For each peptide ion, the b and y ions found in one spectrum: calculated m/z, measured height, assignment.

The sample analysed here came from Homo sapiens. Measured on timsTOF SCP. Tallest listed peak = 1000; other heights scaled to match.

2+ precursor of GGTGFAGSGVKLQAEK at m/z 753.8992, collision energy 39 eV
1. [276.155, 701] "y2"
2. [347.193, 988] "y3"
3. [475.251, 414] "y4"
4. [491.225, 793] "b6"
5. [588.335, 759] "y5"
6. [635.278, 230] "b8"
7. [716.430, 689] "y6"
8. [791.368, 609] "b10"
9. [872.520, 1000] "y8"
10. [959.552, 356] "y9"
11. [1016.573, 103] "y10"
12. [1087.611, 207] "y11"

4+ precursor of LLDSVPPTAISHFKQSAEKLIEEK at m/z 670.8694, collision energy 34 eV
1. [342.202, 731] "b3"
2. [405.198, 885] "y3"
3. [429.234, 577] "b4"
4. [480.274, 641] "y8²⁺"
5. [518.282, 500] "y4"
6. [528.303, 397] "b5"
7. [631.366, 372] "y5"
8. [725.401, 1000] "y12²⁺"
9. [759.461, 551] "y6"
10. [888.504, 308] "y7"
11. [959.541, 397] "y8"
12. [1028.557, 346] "y18²⁺"

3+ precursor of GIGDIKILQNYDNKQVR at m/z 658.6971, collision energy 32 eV
1. [228.134, 282] "b3"
2. [265.674, 275] "y4²⁺"
3. [274.187, 374] "y2"
4. [322.696, 454] "y5²⁺"
5. [343.161, 1000] "b4"
6. [380.209, 397] "y6²⁺"
7. [402.246, 725] "y3"
8. [405.758, 286] "b8²⁺"
9. [456.245, 393] "b5"
10. [461.741, 309] "y7²⁺"
11. [469.787, 584] "b9²⁺"
12. [518.762, 271] "y8²⁺"
13. [526.809, 263] "b10²⁺"
14. [530.341, 233] "y4"
15. [582.791, 366] "y9²⁺"
16. [584.340, 309] "b6"
17. [639.333, 233] "y10²⁺"
18. [644.384, 271] "y5"
19. [665.854, 221] "b12²⁺"
20. [695.875, 38] "y11²⁺"
21. [697.424, 198] "b7"
22. [759.411, 763] "y6"
23. [759.923, 611] "y12²⁺"
24. [786.923, 282] "b14²⁺"
25. [810.508, 252] "b8"
26. [816.465, 366] "y13²⁺"
27. [850.952, 172] "b15²⁺"
28. [873.979, 195] "y14²⁺"
29. [902.489, 725] "y15²⁺"
30. [922.474, 443] "y7"
31. [938.567, 156] "b9"
32. [1036.517, 225] "y8"
33. [1052.610, 92] "b10"
34. [1164.576, 95] "y9"
35. [1277.660, 172] "y10"

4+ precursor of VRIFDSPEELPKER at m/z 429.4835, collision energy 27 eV
1. [256.177, 708] "b2"
2. [265.158, 1000] "y4²⁺"
3. [369.261, 423] "b3"
4. [432.257, 406] "y3"
5. [529.309, 708] "y4"
6. [542.785, 317] "y9²⁺"
7. [631.356, 366] "b5"
8. [642.393, 325] "y5"
9. [718.388, 350] "b6"
10. [997.531, 276] "y8"

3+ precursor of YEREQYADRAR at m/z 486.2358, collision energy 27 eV
1. [246.156, 670] "y2"
2. [289.632, 942] "b4²⁺"
3. [402.257, 408] "y3"
4. [440.225, 398] "y7²⁺"
5. [449.214, 990] "b3"
6. [504.746, 1000] "y8²⁺"
7. [578.257, 233] "b4"
8. [588.321, 252] "y5"
9. [606.276, 311] "b9²⁺"
10. [641.794, 466] "b10²⁺"
11. [706.315, 660] "b5"
12. [751.385, 476] "y6"
13. [869.379, 204] "b6"
14. [1055.443, 165] "b8"

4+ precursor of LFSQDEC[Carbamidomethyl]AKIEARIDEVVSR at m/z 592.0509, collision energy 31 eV
1. [460.288, 211] "y4"
2. [522.793, 523] "y9²⁺"
3. [587.315, 459] "y10²⁺"
4. [589.330, 523] "y5"
5. [643.857, 174] "y11²⁺"
6. [707.904, 1000] "y12²⁺"
7. [817.441, 229] "y7"
8. [823.438, 716] "y14²⁺"
9. [887.959, 651] "y15²⁺"

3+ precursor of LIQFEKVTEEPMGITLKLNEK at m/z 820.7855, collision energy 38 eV
1. [227.175, 217] "b2"
2. [276.155, 56] "y2"
3. [355.234, 1000] "b3"
4. [380.224, 372] "b6²⁺"
5. [390.198, 339] "y3"
6. [480.282, 411] "b8²⁺"
7. [503.282, 322] "y4"
8. [508.311, 489] "y9²⁺"
9. [609.324, 367] "b10²⁺"
10. [622.358, 417] "y11²⁺"
11. [631.345, 128] "b5"
12. [631.377, 494] "y5"
13. [723.371, 106] "b12²⁺"
14. [744.461, 422] "y6"
15. [751.400, 411] "y13²⁺"
16. [751.882, 344] "b13²⁺"
17. [759.440, 200] "b6"
18. [801.924, 444] "y14²⁺"
19. [808.424, 139] "b14²⁺"
20. [845.509, 478] "y7"
21. [851.458, 456] "y15²⁺"
22. [858.508, 239] "b7"
23. [858.948, 139] "b15²⁺"
24. [958.593, 267] "y8"
25. [979.537, 167] "b17²⁺"
26. [980.027, 339] "y17²⁺"
27. [1217.641, 100] "b10"

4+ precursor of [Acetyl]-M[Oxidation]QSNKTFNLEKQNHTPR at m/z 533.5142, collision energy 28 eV
1. [272.172, 827] "y2"
2. [318.112, 99] "b2"
3. [373.219, 331] "y3"
4. [376.694, 645] "y6²⁺"
5. [405.144, 463] "b3"
6. [440.741, 579] "y7²⁺"
7. [505.224, 347] "b8²⁺"
8. [505.262, 1000] "y8²⁺"
9. [510.278, 620] "y4"
10. [561.804, 703] "y9²⁺"
11. [618.826, 430] "y10²⁺"
12. [624.321, 554] "y5"
13. [626.287, 306] "b10²⁺"
14. [690.335, 438] "b11²⁺"
15. [692.360, 604] "y11²⁺"
16. [742.884, 785] "y12²⁺"
17. [748.329, 405] "b6"
18. [752.380, 521] "y6"
19. [880.475, 281] "y7"
20. [1009.441, 611] "b8"
21. [1009.517, 165] "y8"
22. [1122.601, 190] "y9"

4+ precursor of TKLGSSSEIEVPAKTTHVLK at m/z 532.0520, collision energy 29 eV
1. [230.150, 375] "b2"
2. [343.234, 288] "b3"
3. [359.265, 218] "y3"
4. [413.761, 230] "y7²⁺"
5. [449.279, 247] "y8²⁺"
6. [487.287, 247] "b5"
7. [496.324, 218] "y4"
8. [497.806, 1000] "y9²⁺"
9. [547.340, 329] "y10²⁺"
10. [574.320, 173] "b6"
11. [597.372, 263] "y5"
12. [611.861, 317] "y11²⁺"
13. [650.343, 202] "b13²⁺"
14. [661.352, 99] "b7"
15. [668.403, 210] "y12²⁺"
16. [698.420, 99] "y6"
17. [714.391, 181] "b14²⁺"
18. [776.441, 198] "y14²⁺"
19. [790.394, 230] "b8"
20. [819.957, 280] "y15²⁺"
21. [826.515, 235] "y7"
22. [891.983, 123] "y17²⁺"
23. [897.552, 268] "y8"
24. [994.604, 161] "y9"
25. [1032.521, 111] "b10"